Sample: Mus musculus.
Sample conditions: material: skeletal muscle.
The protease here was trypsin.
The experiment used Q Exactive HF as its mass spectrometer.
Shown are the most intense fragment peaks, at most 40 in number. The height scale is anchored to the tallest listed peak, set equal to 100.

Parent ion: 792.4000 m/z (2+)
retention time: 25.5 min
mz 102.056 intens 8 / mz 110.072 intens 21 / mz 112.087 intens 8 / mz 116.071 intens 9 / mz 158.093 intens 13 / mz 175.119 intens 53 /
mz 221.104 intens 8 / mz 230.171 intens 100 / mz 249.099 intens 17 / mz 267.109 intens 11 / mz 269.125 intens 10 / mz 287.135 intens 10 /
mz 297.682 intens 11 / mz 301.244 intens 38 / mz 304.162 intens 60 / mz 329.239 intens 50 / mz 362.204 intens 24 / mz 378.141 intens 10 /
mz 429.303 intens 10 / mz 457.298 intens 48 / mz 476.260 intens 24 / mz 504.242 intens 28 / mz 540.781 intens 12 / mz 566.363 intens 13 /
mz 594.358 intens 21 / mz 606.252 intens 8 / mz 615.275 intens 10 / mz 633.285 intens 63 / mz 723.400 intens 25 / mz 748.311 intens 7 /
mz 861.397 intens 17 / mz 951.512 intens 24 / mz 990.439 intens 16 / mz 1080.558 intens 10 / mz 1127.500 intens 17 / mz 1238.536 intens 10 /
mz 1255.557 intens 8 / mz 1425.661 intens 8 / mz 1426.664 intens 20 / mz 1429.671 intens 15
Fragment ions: 102.056 is immonium E; 110.072 is immonium H; 112.087 is immonium R-NH3; 158.093 is y1-NH3; 175.119 is y1; 230.171 is intact tag; 249.099 is internal HE-H2O; 267.109 is internal HE; 287.135 is y2-NH3; 301.244 is a1; 304.162 is y2; 329.239 is b1; 429.303 is a2; 457.298 is b2; 476.260 is b6 2+; 504.242 is y4; 540.781 is b7 2+; 566.363 is a3; 594.358 is b3; 615.275 is y5-H2O; 633.285 is y5; 723.400 is b4; 748.311 is y6; 861.397 is y7; 951.512 is b6; 990.439 is y8; 1080.558 is b7; 1127.500 is y9; 1238.536 is y10-NH3; 1255.557 is y10
Candidate peptides:
  [+229.1629]-VQHELDEAEER (0.99)
Formula: C63[13C]4H107N18[15N]O25; Calculated mass: 1582.7790 Da; Intensity explained: 86%; Bond coverage: 9 of 10; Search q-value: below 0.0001; Observed mass: 1582.785 Da; Order not shown by the fragments: A8-E9